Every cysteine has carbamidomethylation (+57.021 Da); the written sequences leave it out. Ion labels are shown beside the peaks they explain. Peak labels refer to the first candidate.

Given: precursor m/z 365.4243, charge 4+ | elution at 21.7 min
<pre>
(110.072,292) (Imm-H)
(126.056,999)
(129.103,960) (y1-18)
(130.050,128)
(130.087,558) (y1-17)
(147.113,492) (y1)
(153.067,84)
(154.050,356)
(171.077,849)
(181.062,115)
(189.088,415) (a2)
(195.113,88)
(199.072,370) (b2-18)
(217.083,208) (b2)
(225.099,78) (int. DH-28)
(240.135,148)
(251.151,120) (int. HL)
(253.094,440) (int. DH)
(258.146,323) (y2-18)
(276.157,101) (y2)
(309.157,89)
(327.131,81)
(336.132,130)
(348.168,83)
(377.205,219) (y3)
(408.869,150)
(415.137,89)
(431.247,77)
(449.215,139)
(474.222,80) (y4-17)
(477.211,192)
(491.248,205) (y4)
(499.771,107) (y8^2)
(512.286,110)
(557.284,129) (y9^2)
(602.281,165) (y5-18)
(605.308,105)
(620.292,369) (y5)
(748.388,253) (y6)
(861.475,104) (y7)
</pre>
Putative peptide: ESEDHLKENTEK
Estimated confidence: 99%
Mods: none
Elemental formula: C59H95N17O26
Calculated monoisotopic mass: 1457.6634 Da
Precursor mass error: +3.2 ppm
Matched intensity: 60%
Cleavages seen: 10 of 11
Protein: ETS-related transcription factor Elf-1 (ELF1, P32519)
Taxon: Homo sapiens
Precursor neutral mass: 1457.668 Da
Residues whose order the peaks leave open: E1-S2

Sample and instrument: The origin of the sample is Homo sapiens. Proteins were subjected to digestion with trypsin. MS2 fragmentation method: HCD.